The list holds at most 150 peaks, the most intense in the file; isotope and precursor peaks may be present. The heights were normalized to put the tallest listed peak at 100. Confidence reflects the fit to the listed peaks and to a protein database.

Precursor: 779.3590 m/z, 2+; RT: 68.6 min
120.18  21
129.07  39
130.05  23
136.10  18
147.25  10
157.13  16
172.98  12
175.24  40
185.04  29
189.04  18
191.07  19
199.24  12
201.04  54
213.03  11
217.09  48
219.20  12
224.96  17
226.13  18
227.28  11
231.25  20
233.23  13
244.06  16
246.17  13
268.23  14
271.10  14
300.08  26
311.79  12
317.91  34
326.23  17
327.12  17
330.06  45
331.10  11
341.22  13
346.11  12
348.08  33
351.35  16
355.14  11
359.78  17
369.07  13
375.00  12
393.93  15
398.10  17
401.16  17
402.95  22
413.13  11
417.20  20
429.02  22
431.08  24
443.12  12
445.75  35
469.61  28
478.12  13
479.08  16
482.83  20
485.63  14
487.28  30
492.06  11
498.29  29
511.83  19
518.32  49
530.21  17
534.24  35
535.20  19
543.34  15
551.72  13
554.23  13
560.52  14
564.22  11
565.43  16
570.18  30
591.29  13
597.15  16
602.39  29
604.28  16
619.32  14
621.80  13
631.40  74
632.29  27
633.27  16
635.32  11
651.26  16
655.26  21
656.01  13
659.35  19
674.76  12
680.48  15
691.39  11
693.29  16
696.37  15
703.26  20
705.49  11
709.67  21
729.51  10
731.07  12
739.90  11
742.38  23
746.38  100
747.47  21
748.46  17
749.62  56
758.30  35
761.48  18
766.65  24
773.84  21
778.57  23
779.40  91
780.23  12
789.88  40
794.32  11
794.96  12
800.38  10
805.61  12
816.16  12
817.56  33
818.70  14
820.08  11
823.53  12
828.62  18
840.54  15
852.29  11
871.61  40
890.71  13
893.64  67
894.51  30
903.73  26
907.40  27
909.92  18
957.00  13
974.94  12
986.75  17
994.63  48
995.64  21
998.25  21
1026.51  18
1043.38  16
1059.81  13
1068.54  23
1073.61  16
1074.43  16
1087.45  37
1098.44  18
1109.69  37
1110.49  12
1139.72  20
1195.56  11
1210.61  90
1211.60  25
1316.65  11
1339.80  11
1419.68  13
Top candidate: MSETDTFDLTLER
Est. probability: 99%
Also possible: none close
Formula: C65H104N16O26S | Monoisotopic mass: 1556.7028 Da | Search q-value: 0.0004 | Order taken from the database: M1-S2, L11-E12
Interpreted peaks:
y(1)	175.24
y(3)	417.20
y(4)	518.32
y(5)	631.40
y(6)	746.38
y(7)	893.64
y(8)	994.63
y(9)	1109.69
y(10)	1210.61
y(11)	1339.80
b(2)	219.20
b(3)	348.08
b(5)	564.22
y(1)-H2O	157.13
b(2)-H2O	201.04
b(3)-H2O	330.06
b(7)-H2O	794.32
a(2)	191.07
F immonium	120.18
y(5) 13C	632.29
y(6) 13C	747.47
y(7) 13C	894.51
y(8) 13C	995.64
y(10) 13C	1211.60

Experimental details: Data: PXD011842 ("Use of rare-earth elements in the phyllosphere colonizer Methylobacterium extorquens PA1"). The material is from Methylorubrum extorquens PA1. Proteins were digested with trypsin. Setup: Orbitrap Fusion, HCD. The fragment scans are low resolution (about ±0.5 m/z).